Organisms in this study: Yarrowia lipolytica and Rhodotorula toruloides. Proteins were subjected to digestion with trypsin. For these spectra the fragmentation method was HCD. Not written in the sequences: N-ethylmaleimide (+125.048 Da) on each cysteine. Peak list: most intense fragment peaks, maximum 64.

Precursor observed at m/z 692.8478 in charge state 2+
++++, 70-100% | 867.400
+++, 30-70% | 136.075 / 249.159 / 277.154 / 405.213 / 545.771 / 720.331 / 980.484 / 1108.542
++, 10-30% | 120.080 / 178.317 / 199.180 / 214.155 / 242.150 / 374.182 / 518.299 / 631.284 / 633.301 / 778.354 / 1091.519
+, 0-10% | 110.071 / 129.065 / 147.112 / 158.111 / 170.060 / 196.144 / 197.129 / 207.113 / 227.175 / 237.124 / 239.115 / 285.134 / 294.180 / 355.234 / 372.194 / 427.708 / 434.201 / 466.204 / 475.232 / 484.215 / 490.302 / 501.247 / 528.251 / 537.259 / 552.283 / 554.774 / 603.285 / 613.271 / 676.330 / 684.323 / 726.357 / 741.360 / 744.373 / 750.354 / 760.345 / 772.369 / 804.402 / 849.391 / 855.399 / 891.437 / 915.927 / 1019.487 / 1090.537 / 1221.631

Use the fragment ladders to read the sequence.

Precursor m/z = 692.8478, charge = 2+, neutral mass = 1383.681 Da.

y ions in order from the C-terminus, measured from water plus a proton (19.018):
y2 237.124: +218.106 = possibly A + F (order not shown)
y3 374.182: +137.058 = H
y4 475.232: +101.050 = T
y6 633.301: +158.069 = possibly A + S, or G + T (order not shown)
y7 720.331: +87.030 = S
y8 867.400: +147.069 = F
y9 980.484: +113.084 = L/I
y10 1108.542: +128.058 = Q
y11 1221.631: +113.089 = L/I
Beyond the last y ion, up to the whole peptide (MH+): 163.06 = Y

b ions: N-terminus first, starting mass one proton (1.007):
b2 277.154: +276.147 = possibly L/I + Y (order not shown)
b3 405.213: +128.059 = Q
b4 518.299: +113.086 = L/I

From these steps alone: YLQLFS[158.069 Da]TH[218.106 Da]. Any L could be I.

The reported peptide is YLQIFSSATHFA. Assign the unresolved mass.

158.069 = SA (calculated 158.069)
218.106 = FA (calculated 218.106)
The whole peptide comes to 1383.682 Da, against 1383.681 measured.

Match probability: 0.99
Fragment assignments: Imm-H 110.07 | Imm-F 120.08 | Imm-Y 136.08 | int LQ-28 214.16 | y2 237.12 | int TH 239.12 | int LQ 242.15 | a2 249.16 | b2 277.15 | int HF 285.13 | int LQI 355.23 | y3 374.18 | b3 405.21 | y8^2 434.20 | y4 475.23 | a4 490.30 | b4 518.30 | y5-18 528.25 | y10-18^2 545.77 | y10^2 554.77 | y6 633.30 | y7 720.33 | y8-18 849.39 | y8 867.40 | y9 980.48 | y10-18 1090.54 | y10-17 1091.52 | y10 1108.54 | y11 1221.63